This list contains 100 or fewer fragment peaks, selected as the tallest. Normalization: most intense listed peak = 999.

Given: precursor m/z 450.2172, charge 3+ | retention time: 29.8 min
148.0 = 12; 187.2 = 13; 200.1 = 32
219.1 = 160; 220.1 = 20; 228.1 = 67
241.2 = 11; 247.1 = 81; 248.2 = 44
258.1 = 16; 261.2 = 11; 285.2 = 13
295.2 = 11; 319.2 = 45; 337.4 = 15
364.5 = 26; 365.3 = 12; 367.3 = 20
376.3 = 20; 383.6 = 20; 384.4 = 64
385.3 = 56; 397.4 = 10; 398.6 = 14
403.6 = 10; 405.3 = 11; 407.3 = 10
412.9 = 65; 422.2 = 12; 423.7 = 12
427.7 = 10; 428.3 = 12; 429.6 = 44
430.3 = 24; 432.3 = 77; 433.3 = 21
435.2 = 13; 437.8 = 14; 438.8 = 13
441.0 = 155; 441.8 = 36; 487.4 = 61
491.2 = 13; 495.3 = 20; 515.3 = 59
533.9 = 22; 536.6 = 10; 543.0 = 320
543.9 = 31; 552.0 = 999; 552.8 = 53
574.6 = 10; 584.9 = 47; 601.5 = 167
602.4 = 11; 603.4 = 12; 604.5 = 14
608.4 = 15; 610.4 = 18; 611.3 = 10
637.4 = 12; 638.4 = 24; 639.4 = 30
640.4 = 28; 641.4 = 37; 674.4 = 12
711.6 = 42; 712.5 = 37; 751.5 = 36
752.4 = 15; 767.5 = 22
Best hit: FVEDFTDYKGK
Match probability: 99%
Mods: none
Molecular formula: C63H89N13O20
Calculated monoisotopic mass: 1347.6347 Da
Precursor mass error: -3.6 ppm
Explained intensity: 53%
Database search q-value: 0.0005
Precursor neutral mass: 1347.630 Da
What each peak is:
219.1: a2
247.1: b2
487.4: y8^2
495.3: y4
543.0: y9-18^2
552.0: y9^2
601.5: y10^2
638.4: b5
711.6: y6

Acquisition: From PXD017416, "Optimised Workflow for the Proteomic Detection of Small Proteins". The sample is from Bacillus subtilis subsp. subtilis str. 168. Sample conditions: strain: 168 trp+; material: cells (intracellular proteins); extract: Arg-C digest; method: LTQ Orbitrap Elite, CID. Acquired with CID fragmentation. Fragment masses are of low resolution, good to about 0.5 m/z.